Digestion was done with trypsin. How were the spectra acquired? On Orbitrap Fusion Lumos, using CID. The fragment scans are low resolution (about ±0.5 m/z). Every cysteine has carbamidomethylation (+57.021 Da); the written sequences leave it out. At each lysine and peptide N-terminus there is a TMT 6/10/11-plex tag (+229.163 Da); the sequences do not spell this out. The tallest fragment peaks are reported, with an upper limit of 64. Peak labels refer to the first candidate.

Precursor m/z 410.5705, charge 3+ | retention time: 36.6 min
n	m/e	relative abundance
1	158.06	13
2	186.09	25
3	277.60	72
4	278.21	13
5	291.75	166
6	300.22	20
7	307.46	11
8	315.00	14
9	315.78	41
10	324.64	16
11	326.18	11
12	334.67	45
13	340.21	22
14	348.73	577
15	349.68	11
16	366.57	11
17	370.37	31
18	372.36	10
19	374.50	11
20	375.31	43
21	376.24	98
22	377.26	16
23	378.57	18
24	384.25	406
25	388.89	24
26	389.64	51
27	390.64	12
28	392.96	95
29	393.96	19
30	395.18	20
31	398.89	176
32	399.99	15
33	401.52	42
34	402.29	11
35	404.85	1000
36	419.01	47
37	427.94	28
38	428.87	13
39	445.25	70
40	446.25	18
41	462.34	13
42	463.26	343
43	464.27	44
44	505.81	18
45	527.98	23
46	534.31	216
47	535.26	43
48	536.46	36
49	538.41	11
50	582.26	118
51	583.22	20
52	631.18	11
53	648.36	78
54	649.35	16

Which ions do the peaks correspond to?
376.24 y1
463.26 y2
534.31 y3
648.36 y4
392.96 y5²⁺
582.26 b3
291.75 b3²⁺
348.73 b4²⁺
384.25 b5²⁺
404.85 precursor-H2O³⁺
377.26 y1 isotope
464.27 y2 isotope
535.26 y3 isotope
583.22 b3 isotope
649.35 y4 isotope

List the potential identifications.
SQHNASK [secure, 99%]

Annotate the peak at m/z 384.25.
m/z 384.25 is b5²⁺: the first 5 residues (SQHNA), charge 2+.

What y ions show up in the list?
y1, y2, y3, y4 and y5.

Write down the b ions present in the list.
b3, b4 and b5.

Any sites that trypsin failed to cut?
No.